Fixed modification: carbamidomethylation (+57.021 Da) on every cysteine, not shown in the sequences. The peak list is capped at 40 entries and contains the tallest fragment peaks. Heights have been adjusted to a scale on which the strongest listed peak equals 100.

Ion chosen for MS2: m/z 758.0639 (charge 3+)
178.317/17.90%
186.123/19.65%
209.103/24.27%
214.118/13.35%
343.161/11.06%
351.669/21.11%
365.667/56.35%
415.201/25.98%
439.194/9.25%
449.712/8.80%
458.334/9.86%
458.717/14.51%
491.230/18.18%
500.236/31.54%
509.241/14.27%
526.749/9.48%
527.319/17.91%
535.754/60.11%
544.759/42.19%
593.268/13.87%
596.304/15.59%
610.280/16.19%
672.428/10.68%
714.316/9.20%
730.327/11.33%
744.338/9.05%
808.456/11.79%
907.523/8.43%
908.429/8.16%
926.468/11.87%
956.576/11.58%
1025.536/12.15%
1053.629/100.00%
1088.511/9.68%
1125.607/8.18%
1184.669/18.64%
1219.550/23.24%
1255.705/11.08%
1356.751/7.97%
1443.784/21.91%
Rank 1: HATEPGHVSTAMPGNIVDVLVK
Certainty: near certain
Mods: none
Theoretical neutral mass: 2271.1682 Da
Intensity explained: 77%
Bonds covered: 13 of 21
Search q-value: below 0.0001
Matched peaks:
* 209.103 = b2+
* 365.667 = b7++
* 415.201 = b8++
* 439.194 = b4+
* 449.712 = b9-H2O++
* 458.334 = y4+
* 458.717 = b9++
* 500.236 = b10-H2O++
* 509.241 = b10++
* 527.319 = y10++
* 535.754 = b11-H2O++
* 544.759 = b11++
* 593.268 = b6+
* 596.304 = internal PGNIVD
* 610.280 = b12++
* 672.428 = y6+
* 730.327 = b7+
* 744.338 = b15++
* 956.576 = y9+
* 1053.629 = y10+
* 1088.511 = b11+
* 1184.669 = y11+
* 1219.550 = b12+
* 1255.705 = y12+
* 1356.751 = y13+
* 1443.784 = y14+

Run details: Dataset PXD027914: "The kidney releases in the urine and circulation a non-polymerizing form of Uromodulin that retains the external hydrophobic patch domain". The sample: organism: Homo sapiens; method: Orbitrap Fusion Lumos, trypsin digest, EThcD. Proteolytic enzyme: trypsin. Fragmentation method: HCD.